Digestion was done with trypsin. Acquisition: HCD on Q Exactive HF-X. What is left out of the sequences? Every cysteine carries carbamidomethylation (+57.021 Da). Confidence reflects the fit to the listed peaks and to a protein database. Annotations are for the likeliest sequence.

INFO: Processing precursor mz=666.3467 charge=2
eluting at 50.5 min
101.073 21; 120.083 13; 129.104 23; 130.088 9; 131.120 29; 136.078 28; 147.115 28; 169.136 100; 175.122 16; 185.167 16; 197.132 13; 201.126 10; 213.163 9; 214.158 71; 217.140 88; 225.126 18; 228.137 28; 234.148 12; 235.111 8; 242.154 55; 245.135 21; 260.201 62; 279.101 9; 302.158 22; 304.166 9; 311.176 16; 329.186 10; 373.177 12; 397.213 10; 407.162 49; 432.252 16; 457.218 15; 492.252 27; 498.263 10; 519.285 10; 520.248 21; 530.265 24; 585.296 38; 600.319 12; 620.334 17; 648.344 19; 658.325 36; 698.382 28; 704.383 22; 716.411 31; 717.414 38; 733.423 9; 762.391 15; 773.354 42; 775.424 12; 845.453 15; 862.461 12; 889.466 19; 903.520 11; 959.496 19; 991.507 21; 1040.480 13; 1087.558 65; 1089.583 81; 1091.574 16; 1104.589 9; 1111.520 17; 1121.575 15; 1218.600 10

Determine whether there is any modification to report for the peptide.
No, none.

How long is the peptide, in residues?
It contains 12 residues.

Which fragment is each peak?
m/z 147.115: y1 +K
m/z 234.148: y2 +S
m/z 397.213: y3 +Y
m/z 498.263: y4 +T
m/z 585.296: y5 +S
m/z 698.382: y6 +I
m/z 845.453: y7 +F
m/z 959.496: y8 +N
m/z 1087.558: y10 +GA
m/z 1218.600: y11 +M
m/z 245.135: b2 +LM
m/z 302.158: b3 +G
m/z 129.104: y1-H2O
m/z 130.088: y1-NH3
m/z 217.140: a2
m/z 120.083: immonium F
m/z 136.078: immonium Y

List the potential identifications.
LMGANFISTYSK
Confidence: firm
Looks chimeric with: KGFAEASAYDAIDGAPEER, 3+, precursor 666.32. Ions: y1 175.122, y2 304.166, y4 530.265, y6 658.325, b8 762.391, y7 773.354, b10 1040.480, b11 1111.520